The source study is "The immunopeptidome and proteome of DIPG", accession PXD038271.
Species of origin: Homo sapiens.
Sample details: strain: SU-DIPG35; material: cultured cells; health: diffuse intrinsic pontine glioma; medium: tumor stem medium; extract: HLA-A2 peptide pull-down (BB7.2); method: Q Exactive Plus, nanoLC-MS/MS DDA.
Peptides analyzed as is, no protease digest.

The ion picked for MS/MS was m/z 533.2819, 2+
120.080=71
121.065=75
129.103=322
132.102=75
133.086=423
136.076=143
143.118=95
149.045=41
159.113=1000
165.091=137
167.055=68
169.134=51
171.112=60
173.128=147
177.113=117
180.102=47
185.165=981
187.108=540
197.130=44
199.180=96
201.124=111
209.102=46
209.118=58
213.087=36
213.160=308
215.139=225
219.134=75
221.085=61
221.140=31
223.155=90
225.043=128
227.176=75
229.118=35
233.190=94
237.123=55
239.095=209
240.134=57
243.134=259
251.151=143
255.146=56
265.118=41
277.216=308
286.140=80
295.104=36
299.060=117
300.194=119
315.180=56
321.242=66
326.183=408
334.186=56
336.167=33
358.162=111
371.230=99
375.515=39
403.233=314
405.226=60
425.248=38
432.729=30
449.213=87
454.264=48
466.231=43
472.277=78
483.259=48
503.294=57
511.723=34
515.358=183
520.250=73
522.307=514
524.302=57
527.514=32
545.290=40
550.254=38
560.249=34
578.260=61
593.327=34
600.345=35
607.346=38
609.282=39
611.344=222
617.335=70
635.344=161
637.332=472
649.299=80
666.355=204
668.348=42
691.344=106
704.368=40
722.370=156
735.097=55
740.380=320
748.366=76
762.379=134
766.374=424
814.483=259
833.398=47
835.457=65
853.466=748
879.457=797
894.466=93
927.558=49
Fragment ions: [(326.183, "y3 +HAV"), (425.248, "y4 +V"), (522.307, "y5 +P"), (637.332, "y6 +D"), (766.374, "y7 +E"), (879.457, "y8 +L"), (187.108, "b2 +SV"), (300.194, "b3 +L"), (740.380, "b7"), (171.112, "y2-H2O"), (748.366, "y7-H2O"), (722.370, "b7-H2O"), (159.113, "a2"), (334.186, "internal PVH"), (358.162, "internal LED"), (405.226, "internal PVHA"), (449.213, "internal DPVH")]
First choice: SVLEDPVHAV [0.99]
Modified residues: none
Calculated monoisotopic mass: 1064.5502 Da
Matched intensity: 35%
Cleavages seen: 6 of 9
Taxon: Homo sapiens
Measured neutral mass: 1064.549 Da